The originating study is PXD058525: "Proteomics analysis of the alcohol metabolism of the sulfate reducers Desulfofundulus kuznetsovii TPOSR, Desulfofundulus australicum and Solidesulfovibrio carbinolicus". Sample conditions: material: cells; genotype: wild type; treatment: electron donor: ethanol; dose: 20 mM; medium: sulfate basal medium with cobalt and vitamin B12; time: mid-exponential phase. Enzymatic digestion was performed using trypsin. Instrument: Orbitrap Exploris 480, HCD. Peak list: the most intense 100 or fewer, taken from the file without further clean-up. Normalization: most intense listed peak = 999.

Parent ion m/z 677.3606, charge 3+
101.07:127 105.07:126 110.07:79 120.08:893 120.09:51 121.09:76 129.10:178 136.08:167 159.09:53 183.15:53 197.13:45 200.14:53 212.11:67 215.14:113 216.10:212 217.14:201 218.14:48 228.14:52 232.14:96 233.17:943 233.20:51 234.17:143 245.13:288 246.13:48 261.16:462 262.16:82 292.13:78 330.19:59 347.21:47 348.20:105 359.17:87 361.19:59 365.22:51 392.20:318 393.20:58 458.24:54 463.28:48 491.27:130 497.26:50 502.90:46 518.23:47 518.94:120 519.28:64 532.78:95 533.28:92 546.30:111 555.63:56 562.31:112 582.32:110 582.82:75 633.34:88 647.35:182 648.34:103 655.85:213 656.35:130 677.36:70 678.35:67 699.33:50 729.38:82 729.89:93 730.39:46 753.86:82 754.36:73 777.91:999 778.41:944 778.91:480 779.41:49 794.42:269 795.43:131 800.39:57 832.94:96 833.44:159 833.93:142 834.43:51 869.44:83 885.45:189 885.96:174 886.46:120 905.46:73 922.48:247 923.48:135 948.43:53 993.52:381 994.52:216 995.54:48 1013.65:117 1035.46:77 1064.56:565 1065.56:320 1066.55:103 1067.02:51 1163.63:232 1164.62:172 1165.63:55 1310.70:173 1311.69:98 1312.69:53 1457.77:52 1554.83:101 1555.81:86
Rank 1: FLSQPFFVAAQFTGKEGR, 99%
Precursor mass error: +8.8 ppm | Cleavages seen: 14 of 17
Marked peaks:
m/z 232.14: y2 +GR
m/z 361.19: y3 +E
m/z 546.30: y5 +GK
m/z 647.35: y6 +T
m/z 794.42: y7 +F
m/z 922.48: y8 +Q
m/z 993.52: y9 +A
m/z 497.26: y9²⁺
m/z 1064.56: y10 +A
m/z 532.78: y10²⁺
m/z 1163.63: y11 +V
m/z 582.32: y11²⁺
m/z 1310.70: y12 +F
m/z 655.85: y12²⁺
m/z 1457.77: y13 +F
m/z 729.38: y13²⁺
m/z 1554.83: y14 +P
m/z 777.91: y14²⁺
m/z 885.45: y16²⁺ +SQ
m/z 261.16: b2 +FL
m/z 348.20: b3 +S
m/z 905.46: y8-NH3
m/z 832.94: y15-H2O²⁺
m/z 833.44: y15-NH3²⁺
m/z 330.19: b3-H2O
m/z 458.24: b4-H2O
m/z 233.17: a2
m/z 677.36: precursor³⁺
m/z 216.10: internal SQ
m/z 217.14: internal PF-CO
m/z 245.13: internal PF
m/z 392.20: internal PFF
m/z 491.27: internal PFFV
m/z 562.31: internal PFFVA
m/z 633.34: internal PFFVAA
m/z 101.07: immonium Q
m/z 120.08: immonium F
m/z 121.09: immonium F M+1
m/z 218.14: internal PF-CO M+1
m/z 234.17: a2 M+1
m/z 246.13: internal PF M+1
m/z 262.16: b2 M+1
m/z 393.20: internal PFF M+1
m/z 533.28: y10²⁺ M+1
m/z 582.82: y11²⁺ M+1
m/z 656.35: y12²⁺ M+1
m/z 729.89: y13²⁺ M+1
m/z 730.39: y13²⁺ M+2
m/z 778.41: y14²⁺ M+1
m/z 778.91: y14²⁺ M+2
m/z 795.43: y7 M+1
m/z 833.93: y15-NH3²⁺ M+1
m/z 834.43: y15-NH3²⁺ M+2
m/z 885.96: y16²⁺ M+1
m/z 886.46: y16²⁺ M+2
m/z 923.48: y8 M+1
m/z 994.52: y9 M+1
m/z 1065.56: y10 M+1
m/z 1164.62: y11 M+1
m/z 1165.63: y11 M+2
m/z 1311.69: y12 M+1
m/z 1312.69: y12 M+2